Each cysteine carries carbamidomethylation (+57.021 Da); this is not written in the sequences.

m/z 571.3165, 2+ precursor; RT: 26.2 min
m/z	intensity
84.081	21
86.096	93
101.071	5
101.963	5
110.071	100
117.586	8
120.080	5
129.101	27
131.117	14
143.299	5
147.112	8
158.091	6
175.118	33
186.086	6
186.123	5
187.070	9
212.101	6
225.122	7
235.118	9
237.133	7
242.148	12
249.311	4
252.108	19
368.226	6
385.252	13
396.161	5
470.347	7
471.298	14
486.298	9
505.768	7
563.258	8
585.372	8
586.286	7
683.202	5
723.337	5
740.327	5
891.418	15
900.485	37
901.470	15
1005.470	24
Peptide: IQGSGNVTPLR
ID confidence: almost certain
Other possibilities: n/a
PTMs: none
Formula: C48H84N16O16
Calculated mass: 1140.6251 Da
Mass error: -5.8 ppm
Intensity explained: 39%
Backbone bonds with an ion: 5 of 10
Source protein: Twitching mobility protein (pilT, A0A0K2GGS9)
Precursor neutral mass: 1140.618 Da
Fragment matches: immonium L/I at 86.10, y9 at 900.49, y1 at 175.12, y3 at 385.25, b2 at 242.15, y4 at 486.30, y5 at 585.37, y10-H2O 2+ at 505.77, b2-NH3 at 225.12, y3-NH3 at 368.23, y1-NH3 at 158.09, immonium Q at 101.07

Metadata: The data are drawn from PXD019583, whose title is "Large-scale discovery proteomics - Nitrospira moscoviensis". Sampled organism(s): Nitrospira moscoviensis. The sample: run type: fraction series; strain: M-1; genome: NZ_CP011801.1; material: cells; medium: NOB mineral salts medium with nitrite; setting: membrane bioreactor, steady state; extract: soluble protein fraction, high pH reversed-phase fractionated; fraction: high pH fraction 4. Protein digestion was performed with trypsin. Acquisition instrument: Q Exactive.